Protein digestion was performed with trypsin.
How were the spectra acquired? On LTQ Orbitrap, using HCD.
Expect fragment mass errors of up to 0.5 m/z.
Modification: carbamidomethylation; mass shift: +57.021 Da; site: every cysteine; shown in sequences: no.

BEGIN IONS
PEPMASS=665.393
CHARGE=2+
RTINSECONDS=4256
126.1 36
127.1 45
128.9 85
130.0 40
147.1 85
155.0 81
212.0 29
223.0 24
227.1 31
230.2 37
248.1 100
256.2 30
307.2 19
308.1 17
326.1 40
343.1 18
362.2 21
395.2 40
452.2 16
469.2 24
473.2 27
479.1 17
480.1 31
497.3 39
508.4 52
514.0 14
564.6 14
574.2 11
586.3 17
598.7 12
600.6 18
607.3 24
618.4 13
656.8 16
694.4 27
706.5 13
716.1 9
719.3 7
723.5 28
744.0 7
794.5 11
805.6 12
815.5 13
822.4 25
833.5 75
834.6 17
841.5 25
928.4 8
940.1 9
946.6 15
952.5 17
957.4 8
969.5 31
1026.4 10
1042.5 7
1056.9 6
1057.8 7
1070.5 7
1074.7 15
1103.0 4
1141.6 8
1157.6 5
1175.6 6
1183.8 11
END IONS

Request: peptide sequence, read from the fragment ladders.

The neutral mass calculated from the precursor m/z 665.393 and charge 2+ is 1328.771 Da.

y fragments, read from the C-terminus, starting with one water and one proton (19.018):
y1 147.1: +128.1 = K/Q
y2 248.1: +101.0 = T
y4 508.4: +260.3 = a gap that fits E + M, or F + L/I, or L/I + M(+15.99), or P + Y (order open)
y5 607.3: +98.9 = V
y7 833.5: +226.2 = a gap that fits E + P, or L/I + L/I (order open)
y8 946.6: +113.1 = L/I
y9 1074.7: +128.1 = K/Q
y10 1175.6: +100.9 = T
Intact peptide (MH+) less the final y ion: 154.2 = a gap that fits G + P (order open)

Reading from the N-terminal end, the b series starts at a proton (1.007):
b(n) 155.0: +154.0 = a gap that fits G + P (order open)
b(n) 256.2: +101.2 = T
b(n) 497.3: +241.1 = a gap that fits K/Q + L/I (order open)
b(n) 723.5: +226.2 = a gap that fits E + P, or L/I + L/I (order open)
b(n) 822.4: +98.9 = V
b(n) 969.5: +147.1 = F
(MH+ - H2O) less the final b ion: 342.3 = a gap that fits R + W (order open)

Joining the ladders at b 969.5 and y 248.1: 113.2 = L/I

That gives (154.0 Da)T(K/Q)L(226.2 Da)VFLT(K/Q); these steps do not settle the rest. Read L as L or I.

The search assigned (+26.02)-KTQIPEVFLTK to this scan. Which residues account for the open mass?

The gap of 154.0 is (+26.02)-K, calculated 154.111.
The gap of 226.2 is PE, calculated 226.095.
Peptide mass: 1328.770 Da (calculated).

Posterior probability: 90%
Marked peaks:
m/z 248.1: y2
m/z 147.1: y1
m/z 155.0: b1
m/z 833.5: y7
m/z 508.4: y4
m/z 127.1: a1
m/z 497.3: b4
m/z 969.5: b8
m/z 256.2: b2
m/z 723.5: b6
m/z 822.4: b7
m/z 469.2: a4
m/z 607.3: y5
m/z 362.2: b6^2
m/z 343.1: y3-18
m/z 834.6: y7 isotope
m/z 952.5: b8-17
m/z 946.6: y8
m/z 1074.7: y9
m/z 794.5: a7
m/z 928.4: y8-18
m/z 719.3: y6-17
m/z 1175.6: y10
m/z 1157.6: y10-18